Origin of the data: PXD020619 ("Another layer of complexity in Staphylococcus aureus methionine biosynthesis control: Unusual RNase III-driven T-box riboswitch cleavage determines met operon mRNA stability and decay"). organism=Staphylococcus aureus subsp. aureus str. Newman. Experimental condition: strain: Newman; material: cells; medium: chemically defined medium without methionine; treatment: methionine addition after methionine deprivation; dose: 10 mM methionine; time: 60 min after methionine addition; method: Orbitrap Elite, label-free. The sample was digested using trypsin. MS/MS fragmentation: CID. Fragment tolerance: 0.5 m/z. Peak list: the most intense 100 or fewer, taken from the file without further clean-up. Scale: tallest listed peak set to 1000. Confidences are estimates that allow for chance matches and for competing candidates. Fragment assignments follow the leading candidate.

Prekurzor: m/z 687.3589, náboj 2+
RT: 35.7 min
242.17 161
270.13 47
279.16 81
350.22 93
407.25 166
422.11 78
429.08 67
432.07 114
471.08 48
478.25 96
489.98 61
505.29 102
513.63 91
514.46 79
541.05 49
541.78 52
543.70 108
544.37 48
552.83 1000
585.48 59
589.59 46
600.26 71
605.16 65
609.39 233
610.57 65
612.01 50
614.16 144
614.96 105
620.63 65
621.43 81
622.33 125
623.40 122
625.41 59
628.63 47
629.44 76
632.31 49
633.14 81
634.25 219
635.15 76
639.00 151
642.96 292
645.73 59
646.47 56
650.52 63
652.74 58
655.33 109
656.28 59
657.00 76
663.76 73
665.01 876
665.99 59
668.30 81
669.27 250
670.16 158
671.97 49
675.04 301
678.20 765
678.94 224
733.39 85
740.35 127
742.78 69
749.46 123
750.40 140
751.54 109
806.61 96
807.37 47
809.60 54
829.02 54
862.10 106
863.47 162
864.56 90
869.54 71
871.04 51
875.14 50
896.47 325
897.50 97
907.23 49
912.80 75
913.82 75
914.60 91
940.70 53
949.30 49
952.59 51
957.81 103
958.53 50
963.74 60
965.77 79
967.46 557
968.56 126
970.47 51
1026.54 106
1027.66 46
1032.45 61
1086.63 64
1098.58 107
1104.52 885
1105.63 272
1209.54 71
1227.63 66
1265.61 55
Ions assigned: 505.29 -> y(4) | 634.25 -> y(5) +E | 749.46 -> y(6) +D | 896.47 -> y(7) +F | 967.46 -> y(8) +A | 1104.52 -> y(9) +H | 552.83 -> y(9)++ | 609.39 -> y(10)++ +I | 270.13 -> b(2) +[+57.0215]-VI | 407.25 -> b(3) +H | 478.25 -> b(4) +A | 625.41 -> b(5) +F | 740.35 -> b(6) +D | 869.54 -> b(7) +E | 970.47 -> b(8) +T | 1098.58 -> b(9) +K | 1227.63 -> b(10) +E | 1209.54 -> b(10)-H2O | 242.17 -> a(2) | 678.20 -> p-H2O++ | 635.15 -> y(5) 13C | 897.50 -> y(7) 13C | 968.56 -> y(8) 13C | 1105.63 -> y(9) 13C
Best match: [+57.0215]-VIHAFDETKEK
Posterior probability: 80%
Runners-up: something unlisted (prob. 20%)
Observed mass: 1372.703 Da